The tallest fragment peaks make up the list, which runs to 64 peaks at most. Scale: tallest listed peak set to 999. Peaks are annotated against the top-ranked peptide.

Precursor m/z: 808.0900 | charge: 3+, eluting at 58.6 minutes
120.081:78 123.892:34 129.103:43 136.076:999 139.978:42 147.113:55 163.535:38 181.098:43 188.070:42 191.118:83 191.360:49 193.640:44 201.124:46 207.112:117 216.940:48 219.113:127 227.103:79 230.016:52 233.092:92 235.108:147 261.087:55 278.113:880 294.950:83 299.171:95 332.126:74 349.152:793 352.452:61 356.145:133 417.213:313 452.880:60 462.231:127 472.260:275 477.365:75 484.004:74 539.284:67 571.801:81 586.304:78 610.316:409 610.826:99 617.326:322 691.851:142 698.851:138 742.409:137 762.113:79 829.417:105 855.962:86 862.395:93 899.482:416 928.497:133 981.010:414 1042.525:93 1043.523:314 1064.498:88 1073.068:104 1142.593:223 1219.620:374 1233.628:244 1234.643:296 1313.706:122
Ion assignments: 129.103 [y1-H2O] | 136.076 [imm. Y] | 147.113 [y1] | 201.124 [int SL] | 261.087 [b2-NH3] | 278.113 [b2] | 299.171 [int NAL] | 332.126 [b3-NH3] | 349.152 [b3] | 462.231 [b4] | 472.260 [y4] | 571.801 [y10 2+] | 586.304 [y5] | 829.417 [y7] | 855.962 [y16 2+] | 899.482 [y17 2+] | 928.497 [y8] | 981.010 [y18 2+] | 1043.523 [y9] | 1142.593 [y10]
Sequence: YNALYSLDGLAVVN(+0.98)VKDNPPMK (prob. 90%)
PTMs: deamidation on N14
Elemental formula: C109H172N26O34S
Theoretical neutral mass: 2421.2250 Da
Precursor error: +9.6 ppm
Cleavages seen: 12 of 21
Protein's organism: Homo sapiens
Precursor neutral mass: 2421.248 Da

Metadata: The sample material stems from Homo sapiens. Digestion: trypsin. Dissociation method: HCD.